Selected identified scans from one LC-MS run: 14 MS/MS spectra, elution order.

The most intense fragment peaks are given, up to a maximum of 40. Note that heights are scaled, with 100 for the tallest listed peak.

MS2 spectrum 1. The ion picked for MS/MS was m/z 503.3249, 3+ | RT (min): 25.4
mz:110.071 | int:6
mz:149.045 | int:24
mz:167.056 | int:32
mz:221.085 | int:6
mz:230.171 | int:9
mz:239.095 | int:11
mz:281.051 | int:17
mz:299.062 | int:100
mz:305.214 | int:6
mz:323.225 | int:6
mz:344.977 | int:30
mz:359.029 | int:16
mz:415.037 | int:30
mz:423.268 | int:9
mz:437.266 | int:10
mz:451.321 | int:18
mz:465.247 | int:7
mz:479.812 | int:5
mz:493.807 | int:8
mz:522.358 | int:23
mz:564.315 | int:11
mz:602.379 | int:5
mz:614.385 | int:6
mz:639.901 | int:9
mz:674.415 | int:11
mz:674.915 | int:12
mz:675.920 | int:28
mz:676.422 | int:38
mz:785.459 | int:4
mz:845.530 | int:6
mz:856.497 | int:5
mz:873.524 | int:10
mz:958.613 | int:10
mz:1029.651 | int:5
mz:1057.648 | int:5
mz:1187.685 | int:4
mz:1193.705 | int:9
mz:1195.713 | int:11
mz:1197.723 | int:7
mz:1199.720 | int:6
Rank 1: (+304.21)-RGVGAGAIAK(+304.21)
Probability correct: 90%
From protein: Vacuolar-sorting protein SNF8 (Snf8, Q9CZ28)
Fragment matches: 451.321 [y1] | 522.358 [y2] | 873.524 [b7] | 437.266 [b7(2+)] | 493.807 [b8(2+)] | 1057.648 [b9] | 785.459 [b6-17] | 856.497 [b7-17] | 845.530 [a7] | 1029.651 [a9] | 305.214 [tag ion]

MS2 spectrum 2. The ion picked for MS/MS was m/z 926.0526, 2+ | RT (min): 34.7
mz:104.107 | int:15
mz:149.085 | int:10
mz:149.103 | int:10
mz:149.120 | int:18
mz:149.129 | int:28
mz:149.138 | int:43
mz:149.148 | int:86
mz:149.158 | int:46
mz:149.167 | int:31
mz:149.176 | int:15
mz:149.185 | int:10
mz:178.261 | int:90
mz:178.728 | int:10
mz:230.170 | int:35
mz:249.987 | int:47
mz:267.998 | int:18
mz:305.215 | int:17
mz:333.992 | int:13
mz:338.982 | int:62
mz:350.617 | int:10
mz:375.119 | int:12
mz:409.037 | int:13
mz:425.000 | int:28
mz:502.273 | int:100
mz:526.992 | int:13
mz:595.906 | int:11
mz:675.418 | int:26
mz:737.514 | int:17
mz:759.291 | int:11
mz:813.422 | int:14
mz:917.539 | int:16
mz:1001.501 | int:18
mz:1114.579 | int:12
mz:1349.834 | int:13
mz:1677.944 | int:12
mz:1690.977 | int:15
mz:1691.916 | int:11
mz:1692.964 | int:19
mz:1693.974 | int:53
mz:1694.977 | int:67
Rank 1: (+304.21)-K(+304.21)ISTPVDVNNR
Probability correct: 90%
From protein: T-complex protein 1 subunit gamma (Cct3, P80318)
Fragment matches: 502.273 [y4] | 813.422 [y7] | 1001.501 [y9] | 1114.579 [y10] | 737.514 [b1] | 1349.834 [b7] | 675.418 [b7(2+)] | 917.539 [parent-17(2+)] | 305.215 [tag ion]

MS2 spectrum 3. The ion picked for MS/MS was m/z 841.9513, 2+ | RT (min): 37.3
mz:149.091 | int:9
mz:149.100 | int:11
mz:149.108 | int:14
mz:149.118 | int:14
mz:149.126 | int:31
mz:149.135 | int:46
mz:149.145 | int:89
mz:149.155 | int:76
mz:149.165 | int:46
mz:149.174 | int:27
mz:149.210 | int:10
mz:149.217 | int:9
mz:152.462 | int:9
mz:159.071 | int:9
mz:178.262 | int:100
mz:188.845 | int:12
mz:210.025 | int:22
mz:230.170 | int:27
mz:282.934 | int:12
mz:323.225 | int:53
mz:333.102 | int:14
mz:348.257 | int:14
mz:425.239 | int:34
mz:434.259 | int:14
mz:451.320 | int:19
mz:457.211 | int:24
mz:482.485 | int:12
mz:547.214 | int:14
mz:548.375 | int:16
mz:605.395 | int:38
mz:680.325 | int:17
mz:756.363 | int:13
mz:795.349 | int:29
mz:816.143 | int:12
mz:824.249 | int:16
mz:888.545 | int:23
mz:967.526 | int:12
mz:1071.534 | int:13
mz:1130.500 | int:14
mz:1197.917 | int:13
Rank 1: (+304.21)-EMDDPSVGPK(+304.21)
Probability correct: 99%
From protein: Splicing factor 3B subunit 2 (Sf3b2, Q3UJB0)
Fragment matches: 451.320 [y1] | 548.375 [y2] | 605.395 [y3] | 888.545 [y6] | 434.259 [b1] | 680.325 [b3] | 795.349 [b4]

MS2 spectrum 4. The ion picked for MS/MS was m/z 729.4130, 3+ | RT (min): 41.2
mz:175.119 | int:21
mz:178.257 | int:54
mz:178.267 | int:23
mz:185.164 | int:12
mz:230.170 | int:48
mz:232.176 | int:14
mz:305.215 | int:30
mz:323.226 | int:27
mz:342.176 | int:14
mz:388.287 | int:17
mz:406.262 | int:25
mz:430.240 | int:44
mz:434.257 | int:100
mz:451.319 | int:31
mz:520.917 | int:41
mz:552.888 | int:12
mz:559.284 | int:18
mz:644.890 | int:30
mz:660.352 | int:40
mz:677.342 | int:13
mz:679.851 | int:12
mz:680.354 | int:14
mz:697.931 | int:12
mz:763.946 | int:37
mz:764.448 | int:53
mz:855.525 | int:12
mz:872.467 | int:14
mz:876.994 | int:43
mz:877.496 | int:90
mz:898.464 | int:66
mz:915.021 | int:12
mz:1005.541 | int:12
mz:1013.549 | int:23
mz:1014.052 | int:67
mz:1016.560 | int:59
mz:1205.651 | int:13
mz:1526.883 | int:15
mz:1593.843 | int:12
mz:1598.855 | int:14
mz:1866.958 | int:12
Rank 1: (+304.21)-EPEPVK(+304.21)PLEEAPSR
Probability correct: 90%
From protein: Protein phosphatase 1 regulatory subunit 3A (Ppp1r3a, Q99MR9)
Fragment matches: 175.119 [y1] | 430.240 [y4] | 559.284 [y5] | 898.464 [y8] | 1526.883 [y11] | 763.946 [y11(2+)] | 876.994 [y13(2+)] | 434.257 [b1] | 660.352 [b3] | 644.890 [b6(2+)] | 342.176 [y3-17] | 406.262 [a1] | 855.525 [int. PEPVK(+304.21)] | 305.215 [tag ion] | 764.448 [y11(2+) isotope] | 877.496 [y13(2+) isotope]

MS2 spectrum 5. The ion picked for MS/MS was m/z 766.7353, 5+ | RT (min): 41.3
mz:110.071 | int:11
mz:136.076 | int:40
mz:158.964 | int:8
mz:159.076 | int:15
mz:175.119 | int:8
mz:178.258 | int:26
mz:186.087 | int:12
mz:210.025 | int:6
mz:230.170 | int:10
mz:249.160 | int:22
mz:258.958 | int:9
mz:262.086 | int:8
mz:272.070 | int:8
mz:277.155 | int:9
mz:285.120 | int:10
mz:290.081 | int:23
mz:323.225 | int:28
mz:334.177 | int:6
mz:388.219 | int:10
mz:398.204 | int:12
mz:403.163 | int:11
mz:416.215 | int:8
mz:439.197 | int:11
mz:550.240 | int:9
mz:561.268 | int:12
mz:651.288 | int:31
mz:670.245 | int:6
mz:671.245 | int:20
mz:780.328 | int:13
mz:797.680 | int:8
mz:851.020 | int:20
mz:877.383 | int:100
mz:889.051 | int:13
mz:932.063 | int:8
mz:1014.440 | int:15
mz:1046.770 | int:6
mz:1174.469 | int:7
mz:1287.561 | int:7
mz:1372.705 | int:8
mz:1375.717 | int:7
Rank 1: (+304.21)-TGSGLYLGQC(+57.02)ELC(+57.02)EC(+57.02)NGHSDLC(+57.02)HPETGAC(+57.02)SR
Probability correct: 90%
From protein: Basement membrane-specific heparan sulfate proteoglycan core protein (Hspg2, Q05793)
Fragment matches: 175.119 [y1] | 550.240 [y5] | 651.288 [y6] | 780.328 [y7] | 877.383 [y8] | 439.197 [y8(2+)] | 1014.440 [y9] | 1174.469 [y10] | 1287.561 [y11] | 159.076 [int. TG] | 186.087 [int. GQ] | 249.160 [int. LY-28] | 262.086 [int. C(+57.02)E-28] | 272.070 [int. C(+57.02)E-18] | 277.155 [int. LY] | 290.081 [int. C(+57.02)E] | 334.177 [int. GLY] | 403.163 [int. C(+57.02)EL] | 110.071 [imm H] | 136.076 [imm Y]

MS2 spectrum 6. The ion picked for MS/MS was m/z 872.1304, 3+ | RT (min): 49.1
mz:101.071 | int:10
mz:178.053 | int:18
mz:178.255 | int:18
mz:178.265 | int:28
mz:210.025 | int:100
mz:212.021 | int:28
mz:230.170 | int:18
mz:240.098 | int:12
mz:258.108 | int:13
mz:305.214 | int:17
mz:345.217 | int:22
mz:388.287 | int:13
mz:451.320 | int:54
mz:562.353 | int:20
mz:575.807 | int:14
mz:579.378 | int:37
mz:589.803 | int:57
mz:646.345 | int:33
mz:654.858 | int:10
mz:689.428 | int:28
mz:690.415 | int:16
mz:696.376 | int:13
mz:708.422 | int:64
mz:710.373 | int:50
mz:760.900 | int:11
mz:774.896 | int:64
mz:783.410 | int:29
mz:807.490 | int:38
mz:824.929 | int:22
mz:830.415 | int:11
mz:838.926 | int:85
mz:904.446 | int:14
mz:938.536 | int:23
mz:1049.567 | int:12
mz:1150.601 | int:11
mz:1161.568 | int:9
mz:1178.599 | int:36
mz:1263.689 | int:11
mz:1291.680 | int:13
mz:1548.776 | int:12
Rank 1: (+304.21)-RLDGESSELQEQMVEQK(+304.21)
Probability correct: 99%
From protein: Myosin-14 (Myh14, Q6URW6)
Fragment matches: 451.320 [y1] | 579.378 [y2] | 708.422 [y3] | 807.490 [y4] | 938.536 [y5] | 783.410 [y10(2+)] | 689.428 [b3] | 345.217 [b3(2+)] | 1178.599 [b8] | 589.803 [b8(2+)] | 1291.680 [b9] | 646.345 [b9(2+)] | 710.373 [b10(2+)] | 1548.776 [b11] | 774.896 [b11(2+)] | 838.926 [b12(2+)] | 904.446 [b13(2+)] | 562.353 [y2-17] | 690.415 [y3-18] | 1161.568 [b8-17] | 830.415 [b12-17(2+)] | 1150.601 [a8] | 1263.689 [a9] | 240.098 [int. QE-18] | 258.108 [int. QE] | 101.071 [imm Q] | 305.214 [tag ion]

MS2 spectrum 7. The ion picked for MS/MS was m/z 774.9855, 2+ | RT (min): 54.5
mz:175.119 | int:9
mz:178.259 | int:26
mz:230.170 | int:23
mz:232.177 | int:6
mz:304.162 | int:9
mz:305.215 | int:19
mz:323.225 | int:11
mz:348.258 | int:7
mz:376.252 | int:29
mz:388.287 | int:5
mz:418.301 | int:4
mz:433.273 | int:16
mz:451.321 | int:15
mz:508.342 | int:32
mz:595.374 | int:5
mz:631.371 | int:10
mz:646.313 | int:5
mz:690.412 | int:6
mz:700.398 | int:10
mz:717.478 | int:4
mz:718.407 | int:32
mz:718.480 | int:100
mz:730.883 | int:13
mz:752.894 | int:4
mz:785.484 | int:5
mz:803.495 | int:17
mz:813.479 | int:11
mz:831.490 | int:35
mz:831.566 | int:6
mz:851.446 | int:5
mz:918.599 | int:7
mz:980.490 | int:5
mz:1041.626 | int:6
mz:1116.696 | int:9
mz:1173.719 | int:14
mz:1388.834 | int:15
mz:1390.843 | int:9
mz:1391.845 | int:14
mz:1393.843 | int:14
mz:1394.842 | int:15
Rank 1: (+304.21)-AGPTSLPLGK(+304.21)
Probability correct: 99%
From protein: Breast carcinoma-amplified sequence 1 homolog (Bcas1, Q80YN3)
Fragment matches: 451.321 [y1] | 508.342 [y2] | 718.480 [y4] | 831.566 [y5] | 918.599 [y6] | 1116.696 [y8] | 1173.719 [y9] | 376.252 [b1] | 433.273 [b2] | 631.371 [b4] | 718.407 [b5] | 831.490 [b6] | 1041.626 [b8] | 700.398 [b5-18] | 813.479 [b6-18] | 348.258 [a1] | 690.412 [a5] | 803.495 [a6] | 305.215 [tag ion]

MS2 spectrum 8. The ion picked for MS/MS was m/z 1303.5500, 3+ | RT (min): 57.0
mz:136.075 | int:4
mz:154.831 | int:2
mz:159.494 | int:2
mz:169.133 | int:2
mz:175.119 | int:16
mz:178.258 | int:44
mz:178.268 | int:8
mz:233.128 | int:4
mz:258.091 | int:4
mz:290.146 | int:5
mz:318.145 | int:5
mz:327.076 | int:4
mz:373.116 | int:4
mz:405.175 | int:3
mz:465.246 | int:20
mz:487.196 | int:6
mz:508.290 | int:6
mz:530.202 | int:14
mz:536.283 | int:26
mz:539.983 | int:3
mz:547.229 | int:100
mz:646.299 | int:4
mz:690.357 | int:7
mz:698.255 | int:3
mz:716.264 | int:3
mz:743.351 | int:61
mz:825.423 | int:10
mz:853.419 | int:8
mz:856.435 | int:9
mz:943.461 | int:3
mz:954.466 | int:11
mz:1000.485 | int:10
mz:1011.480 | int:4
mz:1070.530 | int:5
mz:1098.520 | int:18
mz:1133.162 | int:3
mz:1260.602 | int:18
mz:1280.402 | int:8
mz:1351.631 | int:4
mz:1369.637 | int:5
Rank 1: (+304.21)-C(+57.02)APGYTGSPSSPGGSC(+57.02)QEC(+57.02)EC(+57.02)DPYGSLPVPC(+57.02)DR
Probability correct: 99%
From protein: Laminin subunit alpha-2 (Lama2, Q60675)
Fragment matches: 175.119 [y1] | 290.146 [y2] | 547.229 [y4] | 646.299 [y5] | 743.351 [y6] | 856.435 [y7] | 943.461 [y8] | 1000.485 [y9] | 1260.602 [y11] | 465.246 [b1] | 536.283 [b2] | 690.357 [b4] | 853.419 [b5] | 954.466 [b6] | 1011.480 [b7] | 1098.520 [b8] | 1369.637 [b11] | 530.202 [y4-17] | 1351.631 [b11-18] | 508.290 [a2] | 825.423 [a5] | 1070.530 [a8] | 258.091 [int. PC(+57.02)] | 318.145 [int. PGY] | 373.116 [int. C(+57.02)DP] | 405.175 [int. PYGS] | 136.075 [imm Y]

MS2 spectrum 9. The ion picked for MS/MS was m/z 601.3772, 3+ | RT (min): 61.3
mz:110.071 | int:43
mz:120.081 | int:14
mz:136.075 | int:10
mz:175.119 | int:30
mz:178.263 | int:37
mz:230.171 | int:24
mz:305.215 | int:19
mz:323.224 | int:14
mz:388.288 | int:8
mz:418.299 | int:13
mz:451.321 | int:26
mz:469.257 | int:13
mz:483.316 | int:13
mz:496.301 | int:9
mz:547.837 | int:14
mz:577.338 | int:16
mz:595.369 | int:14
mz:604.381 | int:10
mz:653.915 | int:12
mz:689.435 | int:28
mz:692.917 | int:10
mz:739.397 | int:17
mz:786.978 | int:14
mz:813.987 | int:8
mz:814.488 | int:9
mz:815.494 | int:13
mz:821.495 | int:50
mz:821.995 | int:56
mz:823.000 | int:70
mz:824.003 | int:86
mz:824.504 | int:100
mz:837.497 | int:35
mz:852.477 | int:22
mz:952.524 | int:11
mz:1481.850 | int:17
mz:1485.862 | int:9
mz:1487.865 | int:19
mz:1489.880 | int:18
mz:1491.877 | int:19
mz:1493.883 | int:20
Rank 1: (+304.21)-LK(+304.21)DEIVAHLR
Probability correct: 99%
From protein: Complex I intermediate-associated protein 30, mitochondrial (Ndufaf1, Q9CWX2)
Fragment matches: 175.119 [y1] | 496.301 [y4] | 595.369 [y5] | 837.497 [y7] | 952.524 [y8] | 692.917 [y9(2+)] | 418.299 [b1] | 483.316 [b3(2+)] | 547.837 [b4(2+)] | 604.381 [b5(2+)] | 653.915 [b6(2+)] | 689.435 [b7(2+)] | 110.071 [imm H] | 305.215 [tag ion]

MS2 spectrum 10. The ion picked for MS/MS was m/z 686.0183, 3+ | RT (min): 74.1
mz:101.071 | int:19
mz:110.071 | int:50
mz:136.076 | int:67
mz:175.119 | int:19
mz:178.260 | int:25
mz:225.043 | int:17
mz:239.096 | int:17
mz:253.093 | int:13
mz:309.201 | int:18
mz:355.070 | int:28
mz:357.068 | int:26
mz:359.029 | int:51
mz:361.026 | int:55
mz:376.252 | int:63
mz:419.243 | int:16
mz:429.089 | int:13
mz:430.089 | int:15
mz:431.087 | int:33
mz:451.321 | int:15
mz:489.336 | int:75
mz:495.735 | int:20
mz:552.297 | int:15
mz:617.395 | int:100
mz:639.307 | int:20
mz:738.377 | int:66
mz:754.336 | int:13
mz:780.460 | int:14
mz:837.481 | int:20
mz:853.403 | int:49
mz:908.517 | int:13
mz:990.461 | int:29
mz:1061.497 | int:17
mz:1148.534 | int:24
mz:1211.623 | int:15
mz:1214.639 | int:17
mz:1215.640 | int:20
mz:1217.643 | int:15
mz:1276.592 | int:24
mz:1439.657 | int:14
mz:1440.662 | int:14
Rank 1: (+304.21)-AIQYGASAHDWMFRV
Probability correct: 99%
From protein: Branched-chain-amino-acid aminotransferase, mitochondrial (Bcat2, O35855)
Fragment matches: 552.297 [y4] | 738.377 [y5] | 853.403 [y6] | 990.461 [y7] | 495.735 [y7(2+)] | 1061.497 [y8] | 1148.534 [y9] | 1276.592 [y11] | 1439.657 [y12] | 376.252 [b1] | 489.336 [b2] | 617.395 [b3] | 780.460 [b4] | 837.481 [b5] | 908.517 [b6] | 253.093 [int. HD] | 101.071 [imm Q] | 110.071 [imm H] | 136.076 [imm Y] | 1440.662 [y12 isotope]

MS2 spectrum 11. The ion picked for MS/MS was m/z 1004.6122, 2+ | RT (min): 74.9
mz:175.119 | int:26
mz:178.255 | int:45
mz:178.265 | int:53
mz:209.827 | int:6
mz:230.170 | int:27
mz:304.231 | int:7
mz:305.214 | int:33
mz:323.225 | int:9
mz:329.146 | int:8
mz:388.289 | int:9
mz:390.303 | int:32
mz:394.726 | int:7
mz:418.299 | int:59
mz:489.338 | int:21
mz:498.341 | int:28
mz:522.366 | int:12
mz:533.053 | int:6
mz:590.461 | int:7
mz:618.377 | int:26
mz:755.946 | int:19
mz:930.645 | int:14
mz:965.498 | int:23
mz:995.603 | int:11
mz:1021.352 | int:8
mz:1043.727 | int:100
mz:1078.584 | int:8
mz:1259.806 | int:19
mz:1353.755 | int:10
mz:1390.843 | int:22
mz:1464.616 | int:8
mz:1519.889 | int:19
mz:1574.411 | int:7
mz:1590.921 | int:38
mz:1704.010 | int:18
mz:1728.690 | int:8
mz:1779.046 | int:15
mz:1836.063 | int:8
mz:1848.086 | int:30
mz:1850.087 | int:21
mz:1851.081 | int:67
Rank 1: (+304.21)-IAEMTDIK(+304.21)PILR
Probability correct: 99%
From protein: Presequence protease, mitochondrial (Pitrm1, Q8K411)
Fragment matches: 175.119 [y1] | 498.341 [y4] | 930.645 [y5] | 1043.727 [y6] | 522.366 [y6(2+)] | 1259.806 [y8] | 1390.843 [y9] | 1519.889 [y10] | 1590.921 [y11] | 418.299 [b1] | 489.338 [b2] | 618.377 [b3] | 965.498 [b6] | 1078.584 [b7] | 755.946 [b8(2+)] | 1704.010 [b10-17] | 390.303 [a1] | 995.603 [parent-18(2+)] | 305.214 [tag ion]

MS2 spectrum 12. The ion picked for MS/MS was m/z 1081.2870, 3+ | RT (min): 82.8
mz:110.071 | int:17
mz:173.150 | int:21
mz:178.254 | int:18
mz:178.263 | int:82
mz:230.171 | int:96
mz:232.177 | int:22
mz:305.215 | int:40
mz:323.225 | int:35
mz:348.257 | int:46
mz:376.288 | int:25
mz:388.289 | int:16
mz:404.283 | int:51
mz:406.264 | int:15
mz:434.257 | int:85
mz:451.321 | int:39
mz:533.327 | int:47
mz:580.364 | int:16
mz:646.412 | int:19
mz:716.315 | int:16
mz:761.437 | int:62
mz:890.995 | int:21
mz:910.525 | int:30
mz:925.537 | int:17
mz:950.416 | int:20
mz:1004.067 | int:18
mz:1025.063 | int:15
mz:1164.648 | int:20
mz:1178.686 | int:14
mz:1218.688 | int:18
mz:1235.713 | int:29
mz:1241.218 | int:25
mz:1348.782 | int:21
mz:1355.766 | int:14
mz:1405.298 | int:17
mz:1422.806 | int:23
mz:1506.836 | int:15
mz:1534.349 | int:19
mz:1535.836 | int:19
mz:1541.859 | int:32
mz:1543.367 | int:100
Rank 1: (+304.21)-EVLDK(+304.21)NDMVQLLGPRPFTEK(+304.21)
Probability correct: 99%
From protein: Mitochondrial inner membrane m-AAA protease component AFG3L2 (Afg3l2, Q8JZQ2)
Fragment matches: 451.321 [y1] | 580.364 [y2] | 925.537 [y5] | 1178.686 [y7] | 1235.713 [y8] | 1348.782 [y9] | 910.525 [y13(2+)] | 1025.063 [y15(2+)] | 1241.218 [y16(2+)] | 434.257 [b1] | 533.327 [b2] | 646.412 [b3] | 761.437 [b4] | 1422.806 [b7] | 890.995 [b10(2+)] | 1004.067 [b12(2+)] | 1218.688 [y8-17] | 1535.836 [b8-18] | 406.264 [a1] | 305.215 [tag ion]

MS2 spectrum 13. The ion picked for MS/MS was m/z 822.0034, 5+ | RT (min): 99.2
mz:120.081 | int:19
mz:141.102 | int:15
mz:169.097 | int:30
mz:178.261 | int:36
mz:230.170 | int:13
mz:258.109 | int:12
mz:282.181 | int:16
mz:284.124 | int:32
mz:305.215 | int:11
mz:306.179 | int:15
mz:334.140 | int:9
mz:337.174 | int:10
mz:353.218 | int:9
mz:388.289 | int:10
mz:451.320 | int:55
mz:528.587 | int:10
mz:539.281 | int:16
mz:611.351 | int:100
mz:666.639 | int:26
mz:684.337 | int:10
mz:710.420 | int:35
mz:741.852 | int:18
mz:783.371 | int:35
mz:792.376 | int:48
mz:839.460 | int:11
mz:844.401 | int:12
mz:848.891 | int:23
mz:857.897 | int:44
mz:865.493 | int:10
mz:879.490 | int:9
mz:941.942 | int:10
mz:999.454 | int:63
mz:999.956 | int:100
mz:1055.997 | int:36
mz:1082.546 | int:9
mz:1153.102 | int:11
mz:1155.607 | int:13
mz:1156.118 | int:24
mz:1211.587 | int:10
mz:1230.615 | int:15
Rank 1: (+304.21)-AHC(+57.02)LSEVEHDTMPADLPAIAADFVEDQEVC(+57.02)K(+304.21)
Probability correct: 99%
From protein: Albumin (Alb, P07724)
Fragment matches: 451.320 [y1] | 611.351 [y2] | 306.179 [y2(2+)] | 710.420 [y3] | 839.460 [y4] | 1082.546 [y6] | 1211.587 [y7] | 337.174 [b3(2+)] | 1230.615 [b8] | 684.337 [b9(2+)] | 741.852 [b10(2+)] | 792.376 [b11(2+)] | 528.587 [b11(3+)] | 857.897 [b12(2+)] | 941.942 [b14(2+)] | 999.454 [b15(2+)] | 666.639 [b15(3+)] | 1055.997 [b16(2+)] | 783.371 [b11-18(2+)] | 848.891 [b12-18(2+)] | 141.102 [int. PA-28] | 169.097 [int. PA] | 258.109 [int. QE] | 282.181 [int. LPA] | 284.124 [int. PAD] | 334.140 [int. ADF] | 353.218 [int. PAIA] | 539.281 [int. PAIAAD] | 120.081 [imm F] | 305.215 [tag ion] | 999.956 [b15(2+) isotope]

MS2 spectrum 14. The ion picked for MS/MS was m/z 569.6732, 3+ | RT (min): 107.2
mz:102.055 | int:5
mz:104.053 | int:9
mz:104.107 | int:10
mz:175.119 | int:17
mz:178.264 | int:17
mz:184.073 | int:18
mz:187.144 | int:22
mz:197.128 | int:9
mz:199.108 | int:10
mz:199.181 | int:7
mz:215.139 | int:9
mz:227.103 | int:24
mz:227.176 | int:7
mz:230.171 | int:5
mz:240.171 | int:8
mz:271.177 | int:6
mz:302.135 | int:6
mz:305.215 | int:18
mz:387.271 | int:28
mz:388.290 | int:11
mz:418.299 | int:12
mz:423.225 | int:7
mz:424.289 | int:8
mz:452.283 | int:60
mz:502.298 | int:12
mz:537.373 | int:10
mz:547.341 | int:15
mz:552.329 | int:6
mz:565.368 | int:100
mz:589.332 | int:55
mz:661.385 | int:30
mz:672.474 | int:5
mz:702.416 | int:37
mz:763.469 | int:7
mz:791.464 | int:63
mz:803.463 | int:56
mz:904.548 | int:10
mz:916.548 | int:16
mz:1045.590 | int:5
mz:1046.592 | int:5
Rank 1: (+304.21)-FIPEITISDVLR
Probability correct: 99%
From protein: L-2-hydroxyglutarate dehydrogenase, mitochondrial (L2hgdh, Q91YP0)
Fragment matches: 175.119 [y1] | 387.271 [y3] | 502.298 [y4] | 589.332 [y5] | 702.416 [y6] | 803.463 [y7] | 916.548 [y8] | 1045.590 [y9] | 452.283 [b1] | 565.368 [b2] | 791.464 [b4] | 904.548 [b5] | 271.177 [y2-17] | 424.289 [a1] | 537.373 [a2] | 763.469 [a4] | 187.144 [int. IT-28] | 197.128 [int. IT-18] | 199.108 [int. PE-28] | 215.139 [int. IT] | 227.103 [int. PE] | 302.135 [int. SDV] | 102.055 [imm E] | 305.215 [tag ion] | 1046.592 [y9 isotope]

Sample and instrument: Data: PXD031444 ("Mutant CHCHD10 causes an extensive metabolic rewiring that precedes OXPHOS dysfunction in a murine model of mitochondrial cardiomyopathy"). Derived from Mus musculus. The sample: material: heart. Digestion protease: trypsin. Instrument = Orbitrap Fusion Lumos; fragmentation = HCD.